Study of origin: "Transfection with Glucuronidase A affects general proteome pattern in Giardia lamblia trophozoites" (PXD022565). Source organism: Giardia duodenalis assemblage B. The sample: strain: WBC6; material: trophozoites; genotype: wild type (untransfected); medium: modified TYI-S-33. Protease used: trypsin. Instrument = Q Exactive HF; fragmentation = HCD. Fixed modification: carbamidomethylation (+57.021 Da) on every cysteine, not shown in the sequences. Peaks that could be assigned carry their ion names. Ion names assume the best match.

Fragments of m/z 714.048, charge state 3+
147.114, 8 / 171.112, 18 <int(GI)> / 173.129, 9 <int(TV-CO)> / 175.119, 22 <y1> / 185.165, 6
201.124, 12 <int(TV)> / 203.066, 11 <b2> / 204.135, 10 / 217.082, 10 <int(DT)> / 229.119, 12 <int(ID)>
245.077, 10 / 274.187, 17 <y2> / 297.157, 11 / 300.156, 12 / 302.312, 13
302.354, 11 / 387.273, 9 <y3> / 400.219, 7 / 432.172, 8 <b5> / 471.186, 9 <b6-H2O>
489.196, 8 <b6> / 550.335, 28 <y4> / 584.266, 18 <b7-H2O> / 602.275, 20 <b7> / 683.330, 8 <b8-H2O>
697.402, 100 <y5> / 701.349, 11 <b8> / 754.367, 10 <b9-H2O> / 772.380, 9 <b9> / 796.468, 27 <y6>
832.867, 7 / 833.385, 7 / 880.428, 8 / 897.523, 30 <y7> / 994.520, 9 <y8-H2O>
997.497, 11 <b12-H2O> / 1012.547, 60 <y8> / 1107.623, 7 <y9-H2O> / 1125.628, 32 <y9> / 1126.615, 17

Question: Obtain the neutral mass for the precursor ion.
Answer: The expression (m/z − 1.00728) × 3 evaluates to 2139.122 Da.

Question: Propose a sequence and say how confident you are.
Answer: SDTGAGIVAGSVIDTVFYLVR (99%)

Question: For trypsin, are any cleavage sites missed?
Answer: None present.

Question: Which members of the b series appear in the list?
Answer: b2, b5, b6, b7, b8 and b9.

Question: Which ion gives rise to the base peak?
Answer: That's y5 at m/z 697.402, in other words the last 5 residues (FYLVR), charge 1+.